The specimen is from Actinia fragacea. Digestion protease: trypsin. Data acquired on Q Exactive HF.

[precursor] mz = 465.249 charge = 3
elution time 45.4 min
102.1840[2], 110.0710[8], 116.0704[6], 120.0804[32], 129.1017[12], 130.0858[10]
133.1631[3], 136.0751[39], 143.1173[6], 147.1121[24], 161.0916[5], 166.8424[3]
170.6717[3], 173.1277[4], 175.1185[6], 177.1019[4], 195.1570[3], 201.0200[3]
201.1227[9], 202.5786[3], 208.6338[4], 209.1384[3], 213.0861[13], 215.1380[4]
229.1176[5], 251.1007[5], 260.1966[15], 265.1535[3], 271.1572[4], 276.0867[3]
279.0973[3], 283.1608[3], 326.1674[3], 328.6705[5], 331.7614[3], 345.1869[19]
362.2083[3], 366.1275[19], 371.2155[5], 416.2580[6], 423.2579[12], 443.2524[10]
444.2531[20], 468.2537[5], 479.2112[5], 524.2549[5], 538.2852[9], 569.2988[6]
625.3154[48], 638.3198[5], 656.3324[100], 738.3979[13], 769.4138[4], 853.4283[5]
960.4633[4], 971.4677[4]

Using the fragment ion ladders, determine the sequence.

Precursor at m/z 465.249 and 3+, hence neutral mass 1392.725 Da.

The y series goes from the C-terminus, and its starting value is water plus a proton (19.018):
y1 147.1121: +128.0943 = K
y2 260.1966: +113.0845 = L/I
y3 423.2579: +163.0613 = Y
y4 538.2852: +115.0273 = D
y5 625.3154: +87.0302 = S
y6 738.3979: +113.0825 = L/I
y7 853.4283: +115.0304 = D
From the last y ion to the intact peptide (MH+): 540.30 = a gap, left open

Series: b; read from: N-terminus; start: a proton (1.007):
b? 345.1869: +344.1796 = a gap, left open
b? 444.2531: +99.0662 = V
b? 656.3324: +212.0793 = perhaps D + P (order unknown)
b? 769.4138: +113.0814 = L/I
b? 971.4677: +202.0539 = perhaps D + S (order unknown)
Between the last b ion and the whole peptide (MH+ - H2O): 404.25 = a gap, left open

The complement of y 853.4283 lies 97.06 from b 444.2531: P

The steps fix <344.1796>VPDLSDYLK, where a mass stands for residues that they leave open. Read L as L or I.

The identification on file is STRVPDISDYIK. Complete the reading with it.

The gap of 344.1796 is STR, calculated 344.181.
Whole peptide: calculated 1392.725 Da, measured 1392.725.

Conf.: firm, 99%
Matched peaks: 147.1121 = y1 +K; 260.1966 = y2 +I; 423.2579 = y3 +Y; 538.2852 = y4 +D; 625.3154 = y5 +S; 738.3979 = y6 +I; 853.4283 = y7 +D; 345.1869 = b3 +STR; 444.2531 = b4 +V; 271.1572 = b5(2+) +P; 656.3324 = b6 +D; 328.6705 = b6(2+); 769.4138 = b7 +I; 971.4677 = b9 +SD; 129.1017 = y1-H2O; 130.0858 = y1-NH3; 638.3198 = b6-H2O; 161.0916 = a2; 416.2580 = a4; 173.1277 = internal-IS-CO; 201.1227 = internal-IS; 213.0861 = internal-PD; 229.1176 = internal-DI; 251.1007 = internal-DY-CO; 279.0973 = internal-DY; 326.1674 = internal-PDI; 366.1275 = internal-SDY; 468.2537 = internal-RVPD; 479.2112 = internal-ISDY; 136.0751 = Y immonium